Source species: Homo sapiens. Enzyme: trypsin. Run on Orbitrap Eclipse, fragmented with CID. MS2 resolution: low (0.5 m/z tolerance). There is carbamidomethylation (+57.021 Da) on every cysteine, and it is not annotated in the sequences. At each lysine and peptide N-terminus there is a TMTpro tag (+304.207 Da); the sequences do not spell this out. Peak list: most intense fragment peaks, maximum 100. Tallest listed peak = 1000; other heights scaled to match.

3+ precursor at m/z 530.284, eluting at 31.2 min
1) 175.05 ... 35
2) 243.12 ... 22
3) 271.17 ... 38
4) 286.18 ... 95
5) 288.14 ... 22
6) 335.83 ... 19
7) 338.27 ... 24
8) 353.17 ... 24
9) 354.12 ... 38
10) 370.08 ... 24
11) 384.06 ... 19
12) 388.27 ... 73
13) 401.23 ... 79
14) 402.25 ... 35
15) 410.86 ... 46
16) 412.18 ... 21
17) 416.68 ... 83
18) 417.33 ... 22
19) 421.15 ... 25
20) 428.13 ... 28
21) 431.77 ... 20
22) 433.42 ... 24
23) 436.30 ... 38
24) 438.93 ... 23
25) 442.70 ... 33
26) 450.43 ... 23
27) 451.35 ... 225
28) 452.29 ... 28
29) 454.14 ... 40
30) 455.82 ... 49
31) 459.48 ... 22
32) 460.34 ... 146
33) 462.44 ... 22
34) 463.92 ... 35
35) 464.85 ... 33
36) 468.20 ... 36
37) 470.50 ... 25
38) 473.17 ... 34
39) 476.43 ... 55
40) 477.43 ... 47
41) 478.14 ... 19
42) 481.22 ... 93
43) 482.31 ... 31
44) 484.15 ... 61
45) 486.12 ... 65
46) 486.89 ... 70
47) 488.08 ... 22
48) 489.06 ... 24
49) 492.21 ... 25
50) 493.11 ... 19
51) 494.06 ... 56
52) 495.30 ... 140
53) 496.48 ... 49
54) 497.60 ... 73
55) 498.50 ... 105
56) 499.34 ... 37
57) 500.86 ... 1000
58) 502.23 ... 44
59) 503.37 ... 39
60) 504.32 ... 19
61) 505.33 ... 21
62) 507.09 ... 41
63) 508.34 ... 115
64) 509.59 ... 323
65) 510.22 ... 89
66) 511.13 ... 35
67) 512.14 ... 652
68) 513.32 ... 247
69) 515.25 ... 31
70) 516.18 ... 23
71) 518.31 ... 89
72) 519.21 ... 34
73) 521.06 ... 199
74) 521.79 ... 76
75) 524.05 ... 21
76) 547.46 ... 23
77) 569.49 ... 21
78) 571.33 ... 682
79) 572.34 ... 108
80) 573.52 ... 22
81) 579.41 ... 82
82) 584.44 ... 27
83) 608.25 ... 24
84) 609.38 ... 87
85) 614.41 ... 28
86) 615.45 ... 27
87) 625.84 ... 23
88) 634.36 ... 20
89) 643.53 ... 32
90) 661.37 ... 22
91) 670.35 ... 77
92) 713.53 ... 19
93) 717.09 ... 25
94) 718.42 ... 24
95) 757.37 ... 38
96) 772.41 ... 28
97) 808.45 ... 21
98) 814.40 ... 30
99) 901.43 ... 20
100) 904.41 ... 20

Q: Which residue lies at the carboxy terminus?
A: R = arginine.

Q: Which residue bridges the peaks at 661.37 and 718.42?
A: The gap amounts to 57.05; the matching residue is glycine (G) at residue mass 57.02.

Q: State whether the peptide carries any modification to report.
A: The answer is no.

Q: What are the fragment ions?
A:
175.05,y(1) +R
417.33,y(3) +IE
571.33,y(5) +PG
670.35,y(6) +V
433.42,b(1) +Q
547.46,b(3) +GG
661.37,b(5) +GG
718.42,b(6) +G
416.68,b(8)^2+ +GG
460.34,b(9)^2+ +S
509.59,b(10)^2+ +V
451.35,b(9)-H2O^2+
500.86,b(10)-H2O^2+
286.18,y(2)-H2O or y(5)^2+
572.34,y(5) 13C

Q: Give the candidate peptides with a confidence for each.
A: QGGGGGGGSVPGIER
Estimated probability: 99%

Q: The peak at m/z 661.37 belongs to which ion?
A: The identity of the m/z 661.37 peak is b(5): the first 5 residues (QGGGG), charge 1+.

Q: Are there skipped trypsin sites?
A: None.

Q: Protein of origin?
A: Heterogeneous nuclear ribonucleoprotein M (HNRNPM, P52272), residues 389 to 403.